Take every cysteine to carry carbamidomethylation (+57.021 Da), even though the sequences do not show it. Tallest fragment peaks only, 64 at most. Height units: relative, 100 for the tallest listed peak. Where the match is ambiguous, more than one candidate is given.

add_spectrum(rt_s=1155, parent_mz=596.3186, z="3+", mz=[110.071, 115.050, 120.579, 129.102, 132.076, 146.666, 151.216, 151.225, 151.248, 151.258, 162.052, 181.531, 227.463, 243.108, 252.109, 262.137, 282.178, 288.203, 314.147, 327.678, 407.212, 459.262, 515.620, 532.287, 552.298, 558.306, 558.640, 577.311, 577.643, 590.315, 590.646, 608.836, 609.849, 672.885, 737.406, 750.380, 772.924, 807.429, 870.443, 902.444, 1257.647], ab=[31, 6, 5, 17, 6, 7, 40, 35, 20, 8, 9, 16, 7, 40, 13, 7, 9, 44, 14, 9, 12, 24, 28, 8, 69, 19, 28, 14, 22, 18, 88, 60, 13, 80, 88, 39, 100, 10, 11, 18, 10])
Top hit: GGQAEKLGEKERSELR
Confidence: secure, 99%
Not ruled out: n/a
PTMs: none | Formula: C73H127N25O27 | Calculated mass: 1785.9333 Da | Precursor mass error: +0.4 ppm | Intensity explained: 72% | Bond coverage: 9 of 15 | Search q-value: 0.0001 | Protein: Phenylalanine--tRNA ligase alpha subunit (FARSA, Q9Y285) | Residues: 145-160 | Protein's organism: Homo sapiens | Residues whose order the peaks leave open: G8-E9, K10-E14, L15-R16
Ions assigned:
115.050  b2
243.108  b3
288.203  y2
314.147  b4
459.262  y7++
515.620  y13+++
552.298  y9++
558.306  y14+++
558.640  y14+++ 13C
577.311  y15+++
577.643  y15+++ 13C
590.315  parent-H2O+++
590.646  parent-NH3+++
608.836  y10++
672.885  y11++
737.406  y12++
750.380  b14++
772.924  y13++
870.443  b9

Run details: Sample origin: Homo sapiens. Experimental condition: strain: HAP1; material: cells; genotype: ADO knockout, transfected with JUNB-FLAG plasmid; health: chronic myelogenous leukemia derived cell line; treatment: non-targeting control siRNA; dose: 25 nM siRNA; medium: IMDM; extract: JUNB-FLAG immunoprecipitation (Flag-Trap), Arg-C digest. Instrument: Orbitrap Eclipse, HCD.